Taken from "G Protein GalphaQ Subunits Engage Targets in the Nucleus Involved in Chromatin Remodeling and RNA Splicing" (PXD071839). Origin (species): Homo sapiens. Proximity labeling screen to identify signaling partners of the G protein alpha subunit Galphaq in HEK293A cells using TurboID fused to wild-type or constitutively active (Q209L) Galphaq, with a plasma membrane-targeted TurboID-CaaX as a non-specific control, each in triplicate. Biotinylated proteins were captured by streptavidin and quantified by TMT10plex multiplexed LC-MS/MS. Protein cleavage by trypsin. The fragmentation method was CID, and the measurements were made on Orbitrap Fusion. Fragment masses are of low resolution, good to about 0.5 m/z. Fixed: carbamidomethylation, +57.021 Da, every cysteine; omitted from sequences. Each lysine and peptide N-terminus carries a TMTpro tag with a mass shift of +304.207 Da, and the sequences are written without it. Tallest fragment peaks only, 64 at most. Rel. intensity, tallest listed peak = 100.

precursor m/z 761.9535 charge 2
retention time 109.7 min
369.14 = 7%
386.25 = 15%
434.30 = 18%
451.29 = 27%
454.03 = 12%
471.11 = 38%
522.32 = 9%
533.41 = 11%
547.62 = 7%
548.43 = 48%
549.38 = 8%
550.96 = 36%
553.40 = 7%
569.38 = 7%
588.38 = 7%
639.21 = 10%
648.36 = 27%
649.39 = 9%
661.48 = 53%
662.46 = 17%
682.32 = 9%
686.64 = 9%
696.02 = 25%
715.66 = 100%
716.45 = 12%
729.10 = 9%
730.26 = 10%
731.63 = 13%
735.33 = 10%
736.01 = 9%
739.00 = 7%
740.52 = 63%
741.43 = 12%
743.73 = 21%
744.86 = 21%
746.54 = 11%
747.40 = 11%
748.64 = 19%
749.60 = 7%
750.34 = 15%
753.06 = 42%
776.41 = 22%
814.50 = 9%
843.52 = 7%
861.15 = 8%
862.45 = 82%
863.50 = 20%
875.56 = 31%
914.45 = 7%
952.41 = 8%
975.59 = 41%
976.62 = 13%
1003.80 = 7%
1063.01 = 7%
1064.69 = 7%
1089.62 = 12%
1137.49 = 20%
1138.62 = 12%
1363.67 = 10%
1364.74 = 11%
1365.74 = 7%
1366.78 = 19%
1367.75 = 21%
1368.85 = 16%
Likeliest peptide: EVDVN[Deamidated]LPK (prob. 99%)
Modifications: deamidation on N5
Molecular formula: C56[13C]14H117N11[15N]4O21
Precursor mass error: +1.6 ppm
Bond coverage: 7 of 7
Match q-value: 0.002
From protein: Neuroblast differentiation-associated protein AHNAK (AHNAK, Q09666)
Protein's organism: Homo sapiens
Order not fixed by the main ion series: none
What each peak is: y1 at 451.29, y2 at 548.43, y3 at 661.48, y4 at 776.41, y5 at 875.56, y7 at 1089.62, b1 at 434.30, b2 at 533.41, b3 at 648.36, b4 at 747.40, b5 at 862.45, b6 at 975.59, precursor-H2O^2 at 753.06, y2 13C at 549.38, b3 13C at 649.39, y3 13C at 662.46, b5 13C at 863.50, b6 13C at 976.62